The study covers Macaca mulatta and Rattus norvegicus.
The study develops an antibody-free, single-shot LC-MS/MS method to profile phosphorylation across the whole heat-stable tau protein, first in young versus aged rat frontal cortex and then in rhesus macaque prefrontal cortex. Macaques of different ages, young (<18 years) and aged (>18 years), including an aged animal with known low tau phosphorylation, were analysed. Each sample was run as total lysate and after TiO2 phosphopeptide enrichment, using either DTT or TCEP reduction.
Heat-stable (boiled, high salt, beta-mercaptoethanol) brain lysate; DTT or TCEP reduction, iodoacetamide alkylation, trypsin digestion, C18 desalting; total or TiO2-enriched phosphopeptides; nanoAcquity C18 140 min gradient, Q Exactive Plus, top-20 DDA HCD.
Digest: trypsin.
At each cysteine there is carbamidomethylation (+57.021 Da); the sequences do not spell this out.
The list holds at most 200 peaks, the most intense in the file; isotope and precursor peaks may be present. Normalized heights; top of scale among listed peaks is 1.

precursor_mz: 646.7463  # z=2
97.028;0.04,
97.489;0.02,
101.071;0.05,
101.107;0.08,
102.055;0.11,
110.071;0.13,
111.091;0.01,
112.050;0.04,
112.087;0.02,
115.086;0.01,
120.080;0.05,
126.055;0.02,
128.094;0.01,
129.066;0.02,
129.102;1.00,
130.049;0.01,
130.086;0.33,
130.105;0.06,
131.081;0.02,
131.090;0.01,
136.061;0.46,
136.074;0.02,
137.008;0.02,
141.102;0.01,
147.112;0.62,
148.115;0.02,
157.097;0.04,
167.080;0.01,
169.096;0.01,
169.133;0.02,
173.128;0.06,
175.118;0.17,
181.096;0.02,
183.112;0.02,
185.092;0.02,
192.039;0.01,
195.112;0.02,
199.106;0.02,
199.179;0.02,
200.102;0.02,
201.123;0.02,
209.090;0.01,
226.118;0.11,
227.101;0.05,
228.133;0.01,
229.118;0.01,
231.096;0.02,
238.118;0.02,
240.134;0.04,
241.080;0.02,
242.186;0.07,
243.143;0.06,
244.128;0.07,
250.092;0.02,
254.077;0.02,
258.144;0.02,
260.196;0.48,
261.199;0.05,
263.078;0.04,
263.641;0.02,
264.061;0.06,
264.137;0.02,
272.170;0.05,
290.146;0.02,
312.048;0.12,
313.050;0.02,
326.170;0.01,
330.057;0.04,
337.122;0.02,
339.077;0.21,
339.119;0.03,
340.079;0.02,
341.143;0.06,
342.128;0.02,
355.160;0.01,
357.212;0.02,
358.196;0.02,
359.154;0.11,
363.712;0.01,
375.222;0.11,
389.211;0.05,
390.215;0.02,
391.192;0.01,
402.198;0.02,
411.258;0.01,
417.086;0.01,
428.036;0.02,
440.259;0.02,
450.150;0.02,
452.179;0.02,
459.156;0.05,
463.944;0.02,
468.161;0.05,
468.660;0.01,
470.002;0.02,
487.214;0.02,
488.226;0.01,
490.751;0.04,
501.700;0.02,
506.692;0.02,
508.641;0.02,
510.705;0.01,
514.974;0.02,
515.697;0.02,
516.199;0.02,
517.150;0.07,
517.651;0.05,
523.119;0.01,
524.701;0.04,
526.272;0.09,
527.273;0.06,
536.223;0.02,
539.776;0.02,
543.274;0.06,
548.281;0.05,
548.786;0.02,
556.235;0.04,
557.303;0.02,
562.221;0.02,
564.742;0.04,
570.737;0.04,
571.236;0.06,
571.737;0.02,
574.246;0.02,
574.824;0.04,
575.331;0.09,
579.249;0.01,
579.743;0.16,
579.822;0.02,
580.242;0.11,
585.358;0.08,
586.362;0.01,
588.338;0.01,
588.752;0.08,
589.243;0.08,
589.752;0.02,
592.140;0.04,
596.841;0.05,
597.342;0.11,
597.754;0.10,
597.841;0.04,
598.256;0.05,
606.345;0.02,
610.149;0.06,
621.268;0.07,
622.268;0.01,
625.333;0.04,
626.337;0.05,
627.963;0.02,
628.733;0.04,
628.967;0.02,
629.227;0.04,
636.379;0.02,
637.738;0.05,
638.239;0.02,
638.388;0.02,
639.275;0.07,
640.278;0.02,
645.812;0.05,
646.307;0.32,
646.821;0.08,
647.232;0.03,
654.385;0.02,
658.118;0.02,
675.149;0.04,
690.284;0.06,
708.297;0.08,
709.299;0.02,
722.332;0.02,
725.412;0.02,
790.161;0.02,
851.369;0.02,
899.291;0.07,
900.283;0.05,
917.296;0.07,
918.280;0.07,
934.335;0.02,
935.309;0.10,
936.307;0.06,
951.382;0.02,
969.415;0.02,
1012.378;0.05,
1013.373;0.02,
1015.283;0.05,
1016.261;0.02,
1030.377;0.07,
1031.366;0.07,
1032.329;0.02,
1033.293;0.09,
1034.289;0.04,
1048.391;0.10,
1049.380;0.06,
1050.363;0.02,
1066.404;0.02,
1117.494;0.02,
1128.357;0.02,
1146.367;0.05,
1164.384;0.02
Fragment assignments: 101.11 K immonium | 102.06 a1 | 129.10 y1-H2O | 130.09 y1-NH3 | 130.11 y1-H2O iso1 | 131.09 y1-NH3 iso1 | 147.11 y1 | 148.12 y1 iso1 | 242.19 y2-H2O | 260.20 y2 | 261.20 y2 iso1 | 342.13 b3 | 357.21 y3-H2O | 358.20 y3-NH3 | 375.22 y3 | 468.16 b8-H3PO4++ | 468.66 b8-H3PO4++ iso1 | 508.64 b8-NH3++ | 515.70 y8-H2O++ | 516.20 y8-H2O++ iso1 | 517.15 b8++ | 517.65 b8++ iso1 | 524.70 y8++ | 597.75 parent-H3PO4++ | 598.26 parent-H3PO4++ iso1 | 637.74 parent-H2O++ | 638.24 parent-H2O++ iso1 | 658.12 b5-H2O | 790.16 b6 | 918.28 b7 | 934.34 y7-NH3 | 935.31 b8-H3PO4 | 936.31 b8-H3PO4 iso1 | 1015.28 b8-H2O | 1016.26 b8-NH3 | 1030.38 y8-H2O | 1031.37 y8-NH3 | 1033.29 b8 | 1034.29 b8 iso1 | 1048.39 y8 | 1128.36 b9-H2O | 1146.37 b9
Top candidate: EDPS[+79.9663]S[+79.9663]NKDLK
ID confidence: strong, 90%
PTMs: phosphorylation on S4 and phosphorylation on S5 | Calculated monoisotopic mass: 1291.4734 Da | Share of listed intensity explained: 40% | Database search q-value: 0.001 | Order not shown by the fragments: E1-D2, S4-N6